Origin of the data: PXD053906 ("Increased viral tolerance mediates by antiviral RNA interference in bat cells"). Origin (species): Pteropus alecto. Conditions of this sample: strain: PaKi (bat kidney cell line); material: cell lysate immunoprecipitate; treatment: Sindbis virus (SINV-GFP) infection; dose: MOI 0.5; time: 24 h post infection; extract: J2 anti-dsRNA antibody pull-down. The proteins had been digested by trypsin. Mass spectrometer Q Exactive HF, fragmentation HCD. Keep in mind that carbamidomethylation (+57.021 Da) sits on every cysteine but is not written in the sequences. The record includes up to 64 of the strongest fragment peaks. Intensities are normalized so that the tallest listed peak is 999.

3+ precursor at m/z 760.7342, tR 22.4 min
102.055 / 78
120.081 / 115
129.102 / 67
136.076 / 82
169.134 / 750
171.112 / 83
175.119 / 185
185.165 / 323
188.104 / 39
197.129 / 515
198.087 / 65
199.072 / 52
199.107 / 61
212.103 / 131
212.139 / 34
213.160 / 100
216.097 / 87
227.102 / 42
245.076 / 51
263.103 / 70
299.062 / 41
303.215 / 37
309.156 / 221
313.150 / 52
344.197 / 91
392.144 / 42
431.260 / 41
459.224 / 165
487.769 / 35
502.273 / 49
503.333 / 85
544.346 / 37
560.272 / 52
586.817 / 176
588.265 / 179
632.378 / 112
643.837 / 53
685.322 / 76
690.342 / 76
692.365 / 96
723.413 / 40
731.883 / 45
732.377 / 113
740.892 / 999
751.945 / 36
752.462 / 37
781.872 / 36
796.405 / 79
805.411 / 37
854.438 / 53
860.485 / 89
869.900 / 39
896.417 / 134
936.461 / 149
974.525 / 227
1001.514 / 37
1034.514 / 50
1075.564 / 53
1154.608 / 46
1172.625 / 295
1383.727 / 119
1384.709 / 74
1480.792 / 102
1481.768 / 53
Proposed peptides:
* IVPVFDEPPNPTNVEESLKR | confident, 99%
Mods: none
Molecular formula: C102H162N26O33
Calculated mass: 2279.1798 Da
Mass error: +0.4 ppm
Cleavages seen: 14 of 19
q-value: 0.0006
Protein match: Tropomodulin-3 (PAL_GLEAN10023469, L5K278)
Location: 173-192
Neutral mass: 2279.181 Da
Labelled peaks: 740.892 y13^2 | 169.134 int VP-CO | 197.129 int VP | 185.165 a2 | 1172.625 y10 | 974.525 y8 | 309.156 int PPN | 175.119 y1 | 588.265 int PVFDE | 586.817 y10^2 | 459.224 int PVFD | 936.461 y16^2 | 212.103 int PN | 1383.727 y12 | 120.081 imm F | 732.377 y13-NH3^2 | 632.378 y5 | 1480.792 y13 | 213.160 b2 | 692.365 y12^2 | 344.197 int PVF | 860.485 y7 | 216.097 int TN | 503.333 y4 | 171.112 int PT-CO | 796.405 y14-H2O^2 | 102.055 imm E | 685.322 int PVFDEP | 263.103 int FD | 198.087 int TN-H2O | 199.107 int PT | 643.837 y11^2 | 1075.564 y9 | 313.150 int NPT | 245.076 int DE | 1034.514 y18^2 | 1154.608 y10-H2O | 731.883 y13-H2O^2 | 392.144 int FDE | 227.102 int EP | 188.104 int TN-CO | 805.411 y14^2 | 303.215 y2 | 487.769 y8^2